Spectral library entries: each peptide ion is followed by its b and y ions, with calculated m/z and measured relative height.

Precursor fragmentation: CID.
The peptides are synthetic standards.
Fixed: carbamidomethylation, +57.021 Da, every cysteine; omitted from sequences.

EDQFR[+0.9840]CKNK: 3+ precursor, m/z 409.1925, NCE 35
147.1128 90 y1
195.1290 20 y3++
245.0768 50 b2
261.1557 60 y2
275.1443 50 y4++
339.1481 10 b5++
353.6869 250 y5++
373.1354 200 b3
389.2507 320 y3
419.1634 60 b6++
427.2211 999 y6++
483.2109 80 b7++
491.2504 400 y7++
540.2324 709 b8++
549.2814 310 y4

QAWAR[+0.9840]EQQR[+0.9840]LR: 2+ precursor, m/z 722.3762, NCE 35
288.2030 70 y2
386.1823 30 b3
445.2881 70 y3
457.2194 30 b4
494.2701 10 y7++
529.7887 30 y8++
573.3467 70 y4
614.3045 60 b5
622.8284 100 y9++
658.3469 10 y10++
701.4053 999 y5
743.3471 10 b6
830.4479 170 y6
871.4057 10 b7
987.5330 70 y7
999.4643 20 b8
1058.5702 70 y8
1156.5494 20 b9
1244.6494 20 y9
1269.6334 50 b10

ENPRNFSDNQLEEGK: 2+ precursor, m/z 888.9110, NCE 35
333.1768 80 y3
341.1456 10 b3
462.2195 110 y4
466.7196 20 y8++
497.2467 60 b4
575.3035 120 y5
601.7629 60 b10++
658.3049 40 b11++
703.3621 40 y6
718.8419 20 y12++
722.8262 120 b12++
758.3580 180 b6
767.3682 400 y13++
787.3475 70 b13++
815.8582 50 b14++
817.4050 649 y7
824.3897 809 y14++
845.3900 999 b7
932.4319 60 y8
960.4170 709 b8
1019.4640 120 y9
1074.4600 70 b9
1166.5323 40 y10
1202.5184 190 b10
1280.5753 80 y11
1315.6025 270 b11
1444.6451 360 b12
1533.7292 20 y13
1573.6877 260 b13
1630.7092 60 b14

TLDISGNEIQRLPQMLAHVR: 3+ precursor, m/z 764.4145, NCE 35
330.1660 120 b3
411.2463 30 y3
443.2500 30 b4
476.2633 100 y8++
482.2834 80 y4
530.2820 30 b5
587.3035 10 b6
595.3674 50 y5
610.8559 140 y10++
614.3200 180 b11++
670.8621 80 b12++
674.8851 140 y11++
701.3464 10 b7
719.3884 20 b13++
726.4080 60 y6
731.4272 120 y12++
783.4177 20 b14++
795.9485 50 y13++
830.3890 20 b8
848.9380 50 b15++
852.9700 80 y14++
854.4665 40 y7
881.4807 380 y15++
905.4800 40 b16++
924.9967 879 y16++
940.9986 20 b17++
943.4731 10 b9
951.5193 430 y8
981.5387 300 y17++
1009.5280 50 b18++
1039.0522 999 y18++
1059.0623 70 b19++
1064.6034 20 y9
1071.5317 20 b10
1227.6328 10 b11
1340.7168 50 b12

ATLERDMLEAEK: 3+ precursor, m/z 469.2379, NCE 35
173.0921 60 b2
295.1632 10 y5++
347.1925 20 y3
409.1973 20 b7++
476.2351 40 y4
496.2475 10 y8++
530.2606 10 b9++
560.7688 110 y9++
589.3192 50 y5
617.3108 999 y10++
630.3005 10 b11++
667.8347 90 y11++
817.3873 10 b7

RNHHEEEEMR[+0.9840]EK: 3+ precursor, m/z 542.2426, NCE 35
217.1239 30 y3++
271.1513 140 b2
273.1382 370 b4++
276.1554 440 y2
282.6441 30 y4++
337.6595 839 b5++
402.1808 360 b6++
408.2102 819 b3
411.6867 20 y6++
433.2405 180 y3
466.7021 450 b7++
476.2080 110 y7++
531.2234 999 b8++
540.7293 10 y8++
545.2692 30 b4
564.2810 150 y4
596.7437 460 b9++
609.2588 480 y9++
674.3117 120 b5
675.2862 250 b10++
677.7883 170 y10++
693.3236 160 y5
739.8075 220 b11++
822.3662 170 y6
951.4088 240 y7
1061.4395 20 b8
1080.4514 140 y8
1192.4800 20 b9